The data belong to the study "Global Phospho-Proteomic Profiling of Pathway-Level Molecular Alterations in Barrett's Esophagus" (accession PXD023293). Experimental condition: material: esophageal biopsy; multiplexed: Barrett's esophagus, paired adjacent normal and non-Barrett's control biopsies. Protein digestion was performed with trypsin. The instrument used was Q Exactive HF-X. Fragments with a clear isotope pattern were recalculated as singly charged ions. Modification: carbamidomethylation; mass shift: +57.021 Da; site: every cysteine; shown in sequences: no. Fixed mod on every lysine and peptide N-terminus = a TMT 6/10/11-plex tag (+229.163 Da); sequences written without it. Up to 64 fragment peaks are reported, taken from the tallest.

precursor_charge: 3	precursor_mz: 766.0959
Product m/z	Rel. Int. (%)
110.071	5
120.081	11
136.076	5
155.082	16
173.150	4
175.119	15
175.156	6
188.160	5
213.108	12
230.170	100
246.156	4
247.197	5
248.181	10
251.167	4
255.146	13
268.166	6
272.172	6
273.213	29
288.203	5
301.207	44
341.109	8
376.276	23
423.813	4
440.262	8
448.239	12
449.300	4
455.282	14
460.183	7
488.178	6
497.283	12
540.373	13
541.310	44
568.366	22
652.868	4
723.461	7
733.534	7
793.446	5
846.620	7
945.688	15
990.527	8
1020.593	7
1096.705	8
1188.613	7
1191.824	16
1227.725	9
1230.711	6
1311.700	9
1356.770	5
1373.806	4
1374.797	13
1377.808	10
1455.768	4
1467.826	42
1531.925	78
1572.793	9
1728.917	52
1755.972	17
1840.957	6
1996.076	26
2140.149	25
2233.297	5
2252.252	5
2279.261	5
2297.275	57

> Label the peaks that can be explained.
175.119 y1; 272.172 y2; 440.262 y4; 541.310 y5; 1227.725 y9; 1356.770 y10; 1728.917 y14; 1996.076 y17; 301.207 b1; 455.282 b3; 568.366 b4; 1755.972 b13; 255.146 y2-NH3; 273.213 a1; 540.373 a4; 268.166 int PGI; 230.170 whole tag

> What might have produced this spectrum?
APGIPSGMETLKDTPAPR, probability 99%

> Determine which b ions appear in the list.
b1, b3, b4 and b13.

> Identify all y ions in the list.
y1, y2, y4, y5, y9, y10, y14 and y17.